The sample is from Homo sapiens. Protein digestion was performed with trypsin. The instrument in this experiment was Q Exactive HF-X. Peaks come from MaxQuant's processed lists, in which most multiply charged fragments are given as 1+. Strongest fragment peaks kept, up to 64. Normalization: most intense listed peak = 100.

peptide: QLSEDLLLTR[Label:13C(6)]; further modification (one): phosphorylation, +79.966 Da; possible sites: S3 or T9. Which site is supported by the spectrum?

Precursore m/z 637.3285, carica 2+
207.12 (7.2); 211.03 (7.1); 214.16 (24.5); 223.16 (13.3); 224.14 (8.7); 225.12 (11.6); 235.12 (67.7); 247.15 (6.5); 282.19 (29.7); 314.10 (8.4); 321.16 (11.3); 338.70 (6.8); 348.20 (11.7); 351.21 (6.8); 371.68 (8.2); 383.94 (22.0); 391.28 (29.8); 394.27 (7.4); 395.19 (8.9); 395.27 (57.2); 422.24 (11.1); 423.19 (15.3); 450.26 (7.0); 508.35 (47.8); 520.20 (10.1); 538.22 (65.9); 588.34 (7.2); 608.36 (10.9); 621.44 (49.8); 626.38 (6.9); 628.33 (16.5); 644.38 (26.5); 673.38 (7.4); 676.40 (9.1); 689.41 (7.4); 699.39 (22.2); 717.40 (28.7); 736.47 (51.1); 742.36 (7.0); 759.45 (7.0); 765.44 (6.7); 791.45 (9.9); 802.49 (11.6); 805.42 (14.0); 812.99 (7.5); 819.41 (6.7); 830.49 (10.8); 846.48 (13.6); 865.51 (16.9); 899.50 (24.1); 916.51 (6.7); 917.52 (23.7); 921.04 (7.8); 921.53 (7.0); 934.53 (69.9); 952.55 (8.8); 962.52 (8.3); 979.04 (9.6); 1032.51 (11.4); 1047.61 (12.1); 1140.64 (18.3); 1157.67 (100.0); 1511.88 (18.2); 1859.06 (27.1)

The modification is located at S3, i.e. QLS[Phospho]EDLLLTR[Label:13C(6)]. The observation of y3+ at 395.27, y5+ at 621.44 and y6+ at 736.47 is consistent with S3 and inconsistent with T9.

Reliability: 99%
Labelled peaks: 214.16 a2+ | 224.14 b2-H2O+ | 225.12 b2-NH3+ | 282.19 y2+ | 395.27 y3+ | 508.35 y4+ | 588.34 parent-H3PO4++ | 621.44 y5+ | 628.33 parent-H2O++ | 736.47 y6+ | 865.51 y7+ | 934.53 y8-H3PO4+ | 1032.51 y8+ | 1047.61 y9-H3PO4+